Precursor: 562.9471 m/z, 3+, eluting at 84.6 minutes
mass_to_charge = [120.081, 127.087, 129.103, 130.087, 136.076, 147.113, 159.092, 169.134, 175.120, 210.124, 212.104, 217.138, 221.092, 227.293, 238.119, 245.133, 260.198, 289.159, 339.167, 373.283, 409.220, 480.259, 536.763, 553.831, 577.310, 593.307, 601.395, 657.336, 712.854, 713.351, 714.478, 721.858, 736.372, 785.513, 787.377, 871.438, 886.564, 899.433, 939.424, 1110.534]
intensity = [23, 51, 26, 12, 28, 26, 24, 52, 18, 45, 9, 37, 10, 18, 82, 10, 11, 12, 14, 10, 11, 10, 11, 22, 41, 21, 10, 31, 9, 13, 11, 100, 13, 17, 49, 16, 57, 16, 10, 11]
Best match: no reliable match

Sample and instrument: The sample derives from Arabidopsis thaliana. Conditions of this sample: strain: Col-0; material: seedlings, 7-day-old; extract: streptavidin pull-down of biotinylated proteins, on-bead trypsin digest. Proteins were digested with trypsin. Peptides were fragmented with HCD and the spectra were recorded on Orbitrap Exploris 480.